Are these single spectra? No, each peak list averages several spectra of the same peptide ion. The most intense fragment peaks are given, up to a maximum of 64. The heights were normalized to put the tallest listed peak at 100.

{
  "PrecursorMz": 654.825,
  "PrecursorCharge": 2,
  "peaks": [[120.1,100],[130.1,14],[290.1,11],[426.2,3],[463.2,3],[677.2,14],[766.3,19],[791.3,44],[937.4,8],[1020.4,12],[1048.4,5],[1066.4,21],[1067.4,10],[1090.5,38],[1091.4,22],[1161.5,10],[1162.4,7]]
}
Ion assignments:
- y1-NH3, 130.1
- b3, 290.1
- y7, 677.2
- y8, 791.3
- y11, 1090.5
- y11 iso1, 1091.4
- y12, 1161.5
- b12, 1162.4
Candidates:
1. FAADINEASVGSK: almost certain
Molecular formula: C56H89N15O21 | Theoretical neutral mass: 1307.6357 Da | Explained intensity: 47%

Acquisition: The origin of the sample is Zea mays. The experiment used HCD for fragmentation. Fragment masses are of low resolution, good to about 0.5 m/z.